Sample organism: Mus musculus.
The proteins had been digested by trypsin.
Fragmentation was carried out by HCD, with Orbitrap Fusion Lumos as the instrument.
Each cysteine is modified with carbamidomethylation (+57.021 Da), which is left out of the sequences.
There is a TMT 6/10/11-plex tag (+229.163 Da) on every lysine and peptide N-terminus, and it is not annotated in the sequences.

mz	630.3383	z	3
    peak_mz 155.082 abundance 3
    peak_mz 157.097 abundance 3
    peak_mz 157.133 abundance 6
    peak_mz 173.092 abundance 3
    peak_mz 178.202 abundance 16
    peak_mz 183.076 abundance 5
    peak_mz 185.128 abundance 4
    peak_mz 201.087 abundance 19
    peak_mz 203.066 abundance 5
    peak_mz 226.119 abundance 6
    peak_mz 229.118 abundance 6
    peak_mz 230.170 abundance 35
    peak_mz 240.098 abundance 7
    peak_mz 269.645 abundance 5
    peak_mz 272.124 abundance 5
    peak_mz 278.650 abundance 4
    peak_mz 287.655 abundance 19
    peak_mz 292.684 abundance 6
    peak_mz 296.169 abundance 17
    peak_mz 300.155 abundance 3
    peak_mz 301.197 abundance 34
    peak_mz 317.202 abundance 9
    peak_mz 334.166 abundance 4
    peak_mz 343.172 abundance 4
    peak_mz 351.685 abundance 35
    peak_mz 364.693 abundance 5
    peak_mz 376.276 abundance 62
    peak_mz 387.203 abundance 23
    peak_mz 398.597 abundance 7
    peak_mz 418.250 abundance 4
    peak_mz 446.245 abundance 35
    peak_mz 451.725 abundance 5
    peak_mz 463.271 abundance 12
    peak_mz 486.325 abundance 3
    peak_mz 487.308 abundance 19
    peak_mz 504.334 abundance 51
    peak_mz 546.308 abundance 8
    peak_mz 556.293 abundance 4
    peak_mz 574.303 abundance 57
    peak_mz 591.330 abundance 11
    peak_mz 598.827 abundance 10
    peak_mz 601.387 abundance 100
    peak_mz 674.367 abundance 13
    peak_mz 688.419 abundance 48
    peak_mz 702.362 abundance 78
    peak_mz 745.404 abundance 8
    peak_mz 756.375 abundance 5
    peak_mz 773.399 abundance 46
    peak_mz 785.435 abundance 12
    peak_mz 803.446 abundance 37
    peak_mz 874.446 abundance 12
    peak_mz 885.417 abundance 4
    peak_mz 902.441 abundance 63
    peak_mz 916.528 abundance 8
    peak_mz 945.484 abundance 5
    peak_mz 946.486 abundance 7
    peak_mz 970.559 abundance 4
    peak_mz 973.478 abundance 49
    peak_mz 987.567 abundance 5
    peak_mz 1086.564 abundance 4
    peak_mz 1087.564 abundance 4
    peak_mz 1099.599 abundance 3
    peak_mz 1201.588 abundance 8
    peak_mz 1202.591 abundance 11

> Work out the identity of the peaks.
y3: 601.387
b4: 702.362
b6: 902.441
y1: 376.276
b3: 574.303
y2: 504.334
b7: 973.478
y4: 688.419
b5: 773.399
y5: 803.446
b2: 446.245
cleaved tag: 230.170
y3++: 301.197
int(AE): 201.087
y2-NH3: 487.308
a4: 674.367
a6: 874.446
y5-H2O: 785.435
b9 isotope: 1202.591
b1: 317.202
y6: 916.528
a3: 546.308
b9: 1201.588
a5: 745.404
y3-NH3++: 292.684
int(LD): 229.118
int(PQ): 226.119
int(AL-CO): 157.133
int(AEA): 272.124
int(DS): 203.066
a7: 945.484
y7: 987.567
int(AE-H2O): 183.076
b5-NH3: 756.375
b6-NH3: 885.417
b3-H2O: 556.293
b8 isotope: 1087.564
int(AL): 185.128
a2: 418.250
b8: 1086.564
int(AE-CO): 173.092
int(ALD): 300.155
y2-H2O: 486.325

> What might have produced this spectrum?
SEQQAEALDSPQK
Estimated confidence: 99%

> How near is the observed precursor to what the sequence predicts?
m/z (calc) = 630.3387; error = -0.7 ppm.

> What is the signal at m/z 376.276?
The peak at m/z 376.276 is assigned to y1, which represents the last residue (K), charge 1+.